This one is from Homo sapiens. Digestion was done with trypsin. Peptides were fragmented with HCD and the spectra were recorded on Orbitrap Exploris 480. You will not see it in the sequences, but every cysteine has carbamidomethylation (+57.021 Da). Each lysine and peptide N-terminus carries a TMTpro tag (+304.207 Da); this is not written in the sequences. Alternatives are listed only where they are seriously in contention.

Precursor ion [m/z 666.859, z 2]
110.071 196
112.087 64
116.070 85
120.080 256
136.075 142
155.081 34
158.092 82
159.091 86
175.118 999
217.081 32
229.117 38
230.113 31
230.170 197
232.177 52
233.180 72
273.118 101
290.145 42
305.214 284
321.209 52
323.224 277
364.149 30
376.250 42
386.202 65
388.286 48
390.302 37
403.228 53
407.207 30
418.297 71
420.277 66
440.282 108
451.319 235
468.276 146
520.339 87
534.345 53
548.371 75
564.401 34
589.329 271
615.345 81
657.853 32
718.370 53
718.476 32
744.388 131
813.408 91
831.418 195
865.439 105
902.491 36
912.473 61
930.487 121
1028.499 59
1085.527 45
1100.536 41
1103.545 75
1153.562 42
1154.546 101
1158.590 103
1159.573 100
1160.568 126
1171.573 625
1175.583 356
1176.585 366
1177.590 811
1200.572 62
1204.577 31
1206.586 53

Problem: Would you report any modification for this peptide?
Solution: None.

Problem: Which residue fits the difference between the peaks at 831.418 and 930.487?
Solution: A residue mass of 99.068, that of valine (V), matches the observed gap of 99.069.

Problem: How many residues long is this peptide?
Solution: 8 residues long.

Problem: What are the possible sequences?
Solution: YFESVLDR
Match confidence: confident, 99%

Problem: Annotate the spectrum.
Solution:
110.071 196 unassigned
112.087 64 imm. R-NH3
116.070 85 unassigned
120.080 256 imm. F
136.075 142 imm. Y
155.081 34 unassigned
158.092 82 y1-NH3
159.091 86 unassigned
175.118 999 y1
217.081 32 unassigned
229.117 38 unassigned
230.113 31 unassigned
230.170 197 unassigned
232.177 52 unassigned
233.180 72 unassigned
273.118 101 y2-NH3
290.145 42 y2
305.214 284 intact tag
321.209 52 unassigned
323.224 277 unassigned
364.149 30 int FES
376.250 42 unassigned
386.202 65 y3-NH3
388.286 48 unassigned
390.302 37 unassigned
403.228 53 y3
407.207 30 unassigned
418.297 71 unassigned
420.277 66 unassigned
440.282 108 a1
451.319 235 unassigned
468.276 146 b1
520.339 87 unassigned
534.345 53 unassigned
548.371 75 unassigned
564.401 34 unassigned
589.329 271 y5
615.345 81 b2
657.853 32 precursor-H2O 2+
718.370 53 y6
718.476 32 unassigned
744.388 131 b3
813.408 91 b4-H2O
831.418 195 b4
865.439 105 y7
902.491 36 a5
912.473 61 b5-H2O
930.487 121 b5
1028.499 59 unassigned
1085.527 45 unassigned
1100.536 41 unassigned
1103.545 75 unassigned
1153.562 42 unassigned
1154.546 101 unassigned
1158.590 103 b7
1159.573 100 unassigned
1160.568 126 unassigned
1171.573 625 unassigned
1175.583 356 unassigned
1176.585 366 unassigned
1177.590 811 unassigned
1200.572 62 unassigned
1204.577 31 unassigned
1206.586 53 unassigned